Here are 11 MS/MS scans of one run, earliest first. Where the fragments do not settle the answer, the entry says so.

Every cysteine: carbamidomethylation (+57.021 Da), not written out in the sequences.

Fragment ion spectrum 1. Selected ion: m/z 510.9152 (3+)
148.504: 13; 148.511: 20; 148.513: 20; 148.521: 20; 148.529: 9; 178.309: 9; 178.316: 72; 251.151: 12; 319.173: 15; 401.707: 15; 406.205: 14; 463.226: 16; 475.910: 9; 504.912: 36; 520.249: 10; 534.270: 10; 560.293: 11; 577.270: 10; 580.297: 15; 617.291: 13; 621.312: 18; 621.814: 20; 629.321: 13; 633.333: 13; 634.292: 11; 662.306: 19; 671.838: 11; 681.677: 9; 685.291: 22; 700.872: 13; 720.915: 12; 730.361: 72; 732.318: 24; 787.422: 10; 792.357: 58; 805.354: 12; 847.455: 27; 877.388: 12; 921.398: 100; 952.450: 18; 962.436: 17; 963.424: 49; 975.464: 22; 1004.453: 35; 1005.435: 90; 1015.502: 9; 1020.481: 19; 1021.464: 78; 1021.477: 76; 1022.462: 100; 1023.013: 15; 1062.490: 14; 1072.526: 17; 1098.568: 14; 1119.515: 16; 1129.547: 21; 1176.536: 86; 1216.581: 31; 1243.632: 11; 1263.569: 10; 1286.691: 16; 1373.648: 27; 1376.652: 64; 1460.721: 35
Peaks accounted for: nothing assigned
Rank 1: no confident match
Precursor neutral mass: 1529.724 Da

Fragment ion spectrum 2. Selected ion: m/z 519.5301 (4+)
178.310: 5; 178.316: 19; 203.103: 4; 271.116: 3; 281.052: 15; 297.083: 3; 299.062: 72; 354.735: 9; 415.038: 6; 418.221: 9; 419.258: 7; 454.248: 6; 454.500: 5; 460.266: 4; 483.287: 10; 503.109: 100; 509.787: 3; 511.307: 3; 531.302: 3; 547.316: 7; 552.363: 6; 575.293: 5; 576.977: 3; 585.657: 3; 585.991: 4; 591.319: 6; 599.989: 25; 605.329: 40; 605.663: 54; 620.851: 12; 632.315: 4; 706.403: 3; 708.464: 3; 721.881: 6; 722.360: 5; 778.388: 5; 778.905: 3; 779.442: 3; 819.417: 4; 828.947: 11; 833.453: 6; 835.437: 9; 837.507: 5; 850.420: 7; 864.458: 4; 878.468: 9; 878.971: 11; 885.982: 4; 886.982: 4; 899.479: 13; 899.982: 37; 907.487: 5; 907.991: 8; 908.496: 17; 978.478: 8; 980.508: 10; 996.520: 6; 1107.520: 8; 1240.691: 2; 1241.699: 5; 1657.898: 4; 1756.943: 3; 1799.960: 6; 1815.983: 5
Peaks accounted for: nothing assigned
Rank 1: unassigned
Precursor neutral mass: 2074.091 Da

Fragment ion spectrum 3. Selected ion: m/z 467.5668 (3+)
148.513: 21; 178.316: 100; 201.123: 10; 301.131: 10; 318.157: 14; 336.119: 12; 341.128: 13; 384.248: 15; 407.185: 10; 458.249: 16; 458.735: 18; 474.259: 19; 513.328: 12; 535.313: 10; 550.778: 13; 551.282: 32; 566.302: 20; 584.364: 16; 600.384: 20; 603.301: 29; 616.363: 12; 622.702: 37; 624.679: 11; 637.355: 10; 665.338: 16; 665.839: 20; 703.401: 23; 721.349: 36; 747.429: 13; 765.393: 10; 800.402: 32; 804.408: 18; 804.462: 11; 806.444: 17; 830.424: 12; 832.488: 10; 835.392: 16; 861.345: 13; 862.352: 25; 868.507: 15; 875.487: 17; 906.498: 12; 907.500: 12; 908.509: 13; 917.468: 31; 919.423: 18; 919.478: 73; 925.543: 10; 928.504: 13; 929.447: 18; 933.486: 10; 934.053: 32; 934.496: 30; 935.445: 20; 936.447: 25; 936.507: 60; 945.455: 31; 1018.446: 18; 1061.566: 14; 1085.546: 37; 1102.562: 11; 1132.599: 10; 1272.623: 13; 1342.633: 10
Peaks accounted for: nothing assigned
Rank 1: no peptide assigned
Precursor neutral mass: 1399.679 Da

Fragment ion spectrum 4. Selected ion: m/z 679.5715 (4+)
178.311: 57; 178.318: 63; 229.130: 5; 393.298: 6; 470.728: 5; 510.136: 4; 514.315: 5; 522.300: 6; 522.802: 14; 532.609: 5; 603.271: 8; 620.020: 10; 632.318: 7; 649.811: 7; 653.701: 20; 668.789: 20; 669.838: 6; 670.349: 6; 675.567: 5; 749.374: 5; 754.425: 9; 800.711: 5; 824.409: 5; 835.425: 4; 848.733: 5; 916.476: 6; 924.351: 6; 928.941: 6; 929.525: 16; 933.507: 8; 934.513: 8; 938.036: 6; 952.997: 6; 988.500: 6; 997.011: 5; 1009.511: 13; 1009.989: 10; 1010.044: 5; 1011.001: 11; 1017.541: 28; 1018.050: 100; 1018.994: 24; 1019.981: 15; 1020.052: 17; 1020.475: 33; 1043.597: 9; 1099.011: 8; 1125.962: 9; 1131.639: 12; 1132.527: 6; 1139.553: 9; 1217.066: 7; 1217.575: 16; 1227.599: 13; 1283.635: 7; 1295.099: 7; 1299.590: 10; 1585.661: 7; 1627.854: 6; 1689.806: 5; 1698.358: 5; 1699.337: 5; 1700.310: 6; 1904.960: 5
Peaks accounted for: nothing assigned
Rank 1: unknown
Precursor neutral mass: 2714.257 Da

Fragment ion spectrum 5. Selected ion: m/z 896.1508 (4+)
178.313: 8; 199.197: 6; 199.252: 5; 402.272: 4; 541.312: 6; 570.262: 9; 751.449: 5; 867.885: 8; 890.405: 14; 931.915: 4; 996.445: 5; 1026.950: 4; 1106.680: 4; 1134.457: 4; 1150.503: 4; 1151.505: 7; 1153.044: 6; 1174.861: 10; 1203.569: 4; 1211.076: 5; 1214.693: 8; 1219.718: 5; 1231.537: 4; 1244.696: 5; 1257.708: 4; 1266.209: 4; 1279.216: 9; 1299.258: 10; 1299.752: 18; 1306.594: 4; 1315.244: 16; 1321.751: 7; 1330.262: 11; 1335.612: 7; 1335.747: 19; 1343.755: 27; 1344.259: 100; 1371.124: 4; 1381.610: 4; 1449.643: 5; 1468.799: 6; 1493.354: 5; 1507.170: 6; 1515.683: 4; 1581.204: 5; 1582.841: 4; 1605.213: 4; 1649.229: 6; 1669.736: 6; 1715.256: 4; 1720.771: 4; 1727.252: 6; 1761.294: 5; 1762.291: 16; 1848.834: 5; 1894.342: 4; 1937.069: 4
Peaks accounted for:
y21(2+) 1211.076
z15(2+) 867.885
z16(2+) 931.915
z29(2+) 1649.229
c4 570.262
c15 1720.771
c16 1848.834
c18(2+) 1026.950
c21(2+) 1231.537
c25(2+) 1449.643
c28(2+) 1605.213
c29(2+) 1669.736
c30(3+) 1151.505
Rank 1: HMHFDGTDYGTLLSQQM[+15.9949]GM[+15.9949]VYALDHDPVENK (0.90)
Elemental formula: C154H229N41O52S3
Precursor error: +1.2 ppm
Precursor neutral mass: 3580.574 Da

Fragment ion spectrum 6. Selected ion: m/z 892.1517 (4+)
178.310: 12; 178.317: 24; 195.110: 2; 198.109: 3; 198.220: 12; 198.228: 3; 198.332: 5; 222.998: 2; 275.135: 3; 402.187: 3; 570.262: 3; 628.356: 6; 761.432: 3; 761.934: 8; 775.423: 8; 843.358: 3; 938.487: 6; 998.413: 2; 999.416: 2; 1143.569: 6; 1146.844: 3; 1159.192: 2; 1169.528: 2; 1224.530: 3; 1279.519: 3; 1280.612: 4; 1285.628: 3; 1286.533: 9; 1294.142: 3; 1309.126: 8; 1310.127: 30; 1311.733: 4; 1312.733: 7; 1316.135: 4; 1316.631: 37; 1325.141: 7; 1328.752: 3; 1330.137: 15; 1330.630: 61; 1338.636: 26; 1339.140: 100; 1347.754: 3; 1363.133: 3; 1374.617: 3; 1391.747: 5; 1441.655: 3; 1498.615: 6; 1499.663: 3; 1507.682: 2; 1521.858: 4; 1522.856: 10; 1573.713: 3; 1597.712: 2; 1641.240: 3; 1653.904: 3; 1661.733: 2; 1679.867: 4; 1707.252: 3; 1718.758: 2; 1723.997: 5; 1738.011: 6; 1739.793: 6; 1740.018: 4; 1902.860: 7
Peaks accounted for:
z15 1718.758
z29(2+) 1641.240
c4 570.262
c7 843.358
c11 1279.519
c25(2+) 1441.655
c29(2+) 1661.733
Rank 1: HMHFDGTDYGTLLSQQM[+15.9949]GMVYALDHDPVENK (0.30) / HMHFDGTDYGTLLSQQMGM[+15.9949]VYALDHDPVENK (0.25)
Precursor neutral mass: 3564.578 Da

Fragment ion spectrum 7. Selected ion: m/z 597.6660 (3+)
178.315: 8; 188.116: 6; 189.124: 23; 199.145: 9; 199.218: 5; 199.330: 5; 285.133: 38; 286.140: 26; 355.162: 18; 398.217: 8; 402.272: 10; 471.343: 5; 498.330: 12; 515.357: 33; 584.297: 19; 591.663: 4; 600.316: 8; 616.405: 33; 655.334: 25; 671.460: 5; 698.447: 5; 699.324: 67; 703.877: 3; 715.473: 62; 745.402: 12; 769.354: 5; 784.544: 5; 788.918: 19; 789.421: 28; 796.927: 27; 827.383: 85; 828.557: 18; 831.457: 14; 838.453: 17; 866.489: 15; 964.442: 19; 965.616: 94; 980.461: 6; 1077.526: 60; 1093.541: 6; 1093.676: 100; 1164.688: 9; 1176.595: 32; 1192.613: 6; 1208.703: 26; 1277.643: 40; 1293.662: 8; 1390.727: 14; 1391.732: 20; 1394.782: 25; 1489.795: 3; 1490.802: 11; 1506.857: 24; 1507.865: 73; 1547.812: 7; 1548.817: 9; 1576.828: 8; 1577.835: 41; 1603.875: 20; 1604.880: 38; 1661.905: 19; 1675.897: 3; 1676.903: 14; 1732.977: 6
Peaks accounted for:
y6 769.354
y14(2+) 796.927
z14 1576.828
z14(2+) 788.918
z15 1675.897
z15(2+) 838.453
b2 199.145
c14 1548.817
c15 1661.905
c15(2+) 831.457
y10-17 1192.613
z14+1 1577.835
z15+1 1676.903
c14-1 1547.812
precursor-18(3+) 591.663
z14(2+) isotope 789.421
Rank 1: VVNLGVLAQKSDFCLK (0.45)
Precursor neutral mass: 1789.976 Da

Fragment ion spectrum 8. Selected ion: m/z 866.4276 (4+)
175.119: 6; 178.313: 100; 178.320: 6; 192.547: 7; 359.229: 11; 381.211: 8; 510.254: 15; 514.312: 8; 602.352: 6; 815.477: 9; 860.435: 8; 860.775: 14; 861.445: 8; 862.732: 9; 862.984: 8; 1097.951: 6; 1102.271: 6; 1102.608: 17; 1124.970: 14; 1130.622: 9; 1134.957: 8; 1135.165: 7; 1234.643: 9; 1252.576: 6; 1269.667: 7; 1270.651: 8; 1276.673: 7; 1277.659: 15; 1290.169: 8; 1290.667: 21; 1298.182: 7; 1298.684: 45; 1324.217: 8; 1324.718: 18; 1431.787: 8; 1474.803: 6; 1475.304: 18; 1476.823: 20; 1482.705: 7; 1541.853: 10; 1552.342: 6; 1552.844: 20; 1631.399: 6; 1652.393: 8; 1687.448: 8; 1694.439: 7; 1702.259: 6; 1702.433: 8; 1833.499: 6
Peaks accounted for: nothing assigned
Rank 1: not identified
Precursor neutral mass: 3461.681 Da

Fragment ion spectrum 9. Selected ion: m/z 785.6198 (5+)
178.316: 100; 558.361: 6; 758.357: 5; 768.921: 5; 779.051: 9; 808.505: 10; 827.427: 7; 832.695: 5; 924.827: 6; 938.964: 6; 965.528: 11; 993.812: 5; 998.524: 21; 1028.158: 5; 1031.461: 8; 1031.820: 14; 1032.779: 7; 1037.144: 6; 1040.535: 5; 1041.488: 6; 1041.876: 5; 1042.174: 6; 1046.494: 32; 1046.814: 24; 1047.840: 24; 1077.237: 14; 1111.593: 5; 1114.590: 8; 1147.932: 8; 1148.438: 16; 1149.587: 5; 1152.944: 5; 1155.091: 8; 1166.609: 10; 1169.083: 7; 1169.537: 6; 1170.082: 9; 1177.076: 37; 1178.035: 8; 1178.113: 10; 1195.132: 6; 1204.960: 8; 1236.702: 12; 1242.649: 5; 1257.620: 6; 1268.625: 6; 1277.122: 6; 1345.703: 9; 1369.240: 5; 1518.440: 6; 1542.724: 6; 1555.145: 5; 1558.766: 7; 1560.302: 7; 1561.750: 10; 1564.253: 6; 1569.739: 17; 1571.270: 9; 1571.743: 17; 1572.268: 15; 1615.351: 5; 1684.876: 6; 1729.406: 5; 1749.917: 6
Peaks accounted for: nothing assigned
Rank 1: not identified
Precursor neutral mass: 3923.063 Da

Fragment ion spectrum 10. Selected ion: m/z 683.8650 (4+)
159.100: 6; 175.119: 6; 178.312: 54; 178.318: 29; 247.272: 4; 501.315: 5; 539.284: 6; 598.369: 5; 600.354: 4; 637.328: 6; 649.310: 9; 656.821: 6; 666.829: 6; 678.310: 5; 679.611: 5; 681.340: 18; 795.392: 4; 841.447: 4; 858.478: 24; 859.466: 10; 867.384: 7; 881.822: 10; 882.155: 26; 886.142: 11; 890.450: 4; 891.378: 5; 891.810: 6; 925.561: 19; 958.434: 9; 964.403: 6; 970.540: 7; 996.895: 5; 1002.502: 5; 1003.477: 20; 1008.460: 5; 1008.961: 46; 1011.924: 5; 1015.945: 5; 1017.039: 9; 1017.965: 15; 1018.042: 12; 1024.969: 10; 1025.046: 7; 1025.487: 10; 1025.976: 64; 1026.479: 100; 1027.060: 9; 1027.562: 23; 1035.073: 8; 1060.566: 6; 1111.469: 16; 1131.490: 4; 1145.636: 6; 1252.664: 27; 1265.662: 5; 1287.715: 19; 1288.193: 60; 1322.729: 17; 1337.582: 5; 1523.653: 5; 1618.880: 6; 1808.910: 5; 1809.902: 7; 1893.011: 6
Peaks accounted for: nothing assigned
Rank 1: no confident match
Precursor neutral mass: 2731.431 Da

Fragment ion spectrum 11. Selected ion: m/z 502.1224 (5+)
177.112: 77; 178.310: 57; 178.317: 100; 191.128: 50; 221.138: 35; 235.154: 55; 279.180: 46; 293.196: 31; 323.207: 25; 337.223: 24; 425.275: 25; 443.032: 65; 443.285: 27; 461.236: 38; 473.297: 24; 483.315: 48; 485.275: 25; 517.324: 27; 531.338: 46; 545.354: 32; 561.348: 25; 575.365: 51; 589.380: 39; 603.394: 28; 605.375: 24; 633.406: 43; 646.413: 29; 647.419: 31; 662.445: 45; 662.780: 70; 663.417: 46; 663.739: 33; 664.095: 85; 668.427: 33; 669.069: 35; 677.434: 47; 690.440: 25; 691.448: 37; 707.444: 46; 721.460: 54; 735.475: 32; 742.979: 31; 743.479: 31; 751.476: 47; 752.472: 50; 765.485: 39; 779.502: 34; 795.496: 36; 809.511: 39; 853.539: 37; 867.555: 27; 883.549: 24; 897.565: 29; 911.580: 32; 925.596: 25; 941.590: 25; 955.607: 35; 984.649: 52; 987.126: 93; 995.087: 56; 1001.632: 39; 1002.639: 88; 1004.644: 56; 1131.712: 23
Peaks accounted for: nothing assigned
Rank 1: no reliable match
Precursor neutral mass: 2505.576 Da

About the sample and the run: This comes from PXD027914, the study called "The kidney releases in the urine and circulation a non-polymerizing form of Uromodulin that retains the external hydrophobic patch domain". Source organism: Homo sapiens. Recorded for this sample: method: Orbitrap Fusion Lumos, trypsin digest, EThcD. Proteolytic enzyme: trypsin. The fragmentation method was EThcD.